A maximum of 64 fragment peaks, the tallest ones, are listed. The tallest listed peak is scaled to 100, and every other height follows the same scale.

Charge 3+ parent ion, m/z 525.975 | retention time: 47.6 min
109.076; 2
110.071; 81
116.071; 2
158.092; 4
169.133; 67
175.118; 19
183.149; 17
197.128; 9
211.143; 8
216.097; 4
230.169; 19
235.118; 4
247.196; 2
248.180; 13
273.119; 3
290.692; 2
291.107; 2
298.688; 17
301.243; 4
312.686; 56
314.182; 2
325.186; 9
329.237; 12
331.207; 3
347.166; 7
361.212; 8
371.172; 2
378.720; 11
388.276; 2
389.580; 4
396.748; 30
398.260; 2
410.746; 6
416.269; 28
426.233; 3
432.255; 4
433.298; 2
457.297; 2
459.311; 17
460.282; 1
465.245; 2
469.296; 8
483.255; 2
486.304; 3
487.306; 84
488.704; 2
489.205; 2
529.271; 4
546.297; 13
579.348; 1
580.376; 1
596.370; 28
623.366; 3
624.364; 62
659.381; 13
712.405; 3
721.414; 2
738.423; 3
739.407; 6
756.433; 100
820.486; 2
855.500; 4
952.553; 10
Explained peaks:
y7	756.433
b3	487.306
immonium H	110.071
internal-PV-CO	169.133
b4	624.364
b4²⁺	312.686
b2	416.269
a4	596.370
whole tag	230.169
y1	175.118
a3	459.311
internal-PL-CO	183.149
y5	546.297
y6	659.381
b1	329.237
y7²⁺	378.720
y9	952.553
internal-PLN	325.186
internal-PV	197.128
b5²⁺	361.212
internal-PL	211.143
b3-H2O	469.296
y7-NH3	739.407
b6²⁺	410.746
y4	432.255
internal-HP	235.118
y5-NH3	529.271
y1-NH3	158.092
a1	301.243
y8	855.500
internal-NT	216.097
y7-H2O	738.423
internal-PLNT	426.233
internal-NTG	273.119
y3	331.207
b5	721.414
y3-NH3	314.182
internal-PLNTG	483.255
a2	388.276
b6	820.486
b2-H2O	398.260
Leading candidate: (+229.16)-VSAHPVPLNTGVR (0.99)
Mods: a TMT 6/10/11-plex tag on the N-terminus
Molecular formula: C67[13C]4H119N20[15N]O19
Calculated mass: 1574.9096 Da
Intensity explained: 88%
Protein match: N-myc-interactor (Nmi, O35309)
Neutral mass: 1574.903 Da
Stretches of unproven order: G11-V12

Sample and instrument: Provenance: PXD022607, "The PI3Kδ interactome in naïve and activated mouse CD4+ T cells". The sample analysed here came from Mus musculus. Protease used: trypsin. Mass spectrometer Q Exactive Plus, fragmentation HCD.